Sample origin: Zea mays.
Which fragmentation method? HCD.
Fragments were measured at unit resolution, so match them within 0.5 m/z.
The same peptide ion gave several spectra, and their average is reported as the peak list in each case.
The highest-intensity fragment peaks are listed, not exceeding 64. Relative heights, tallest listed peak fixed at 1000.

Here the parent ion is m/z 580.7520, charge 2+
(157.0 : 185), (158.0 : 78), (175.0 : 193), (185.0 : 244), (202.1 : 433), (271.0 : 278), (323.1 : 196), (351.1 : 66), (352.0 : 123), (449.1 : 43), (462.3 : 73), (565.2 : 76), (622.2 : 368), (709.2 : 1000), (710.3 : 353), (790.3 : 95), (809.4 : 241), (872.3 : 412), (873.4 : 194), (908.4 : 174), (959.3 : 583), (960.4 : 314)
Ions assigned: 157.0 is y1-H2O+; 175.0 is y1+; 185.0 is b2-NH3+; 202.1 is b2+; 271.0 is b3-H2O+; 565.2 is y4+; 622.2 is y5+; 709.2 is y6+; 710.3 is y6+ isotope; 872.3 is y7+; 873.4 is y7+ isotope; 959.3 is y8+; 960.4 is y8+ isotope
Possible sequences:
* SNSYSGQDFR - 0.99
Modified residues: none; Calculated mass: 1159.4894 Da; Source protein: Cytochrome P450 71C3 (CYP71C3, P93703); Location: 455-464; Taxon: Zea mays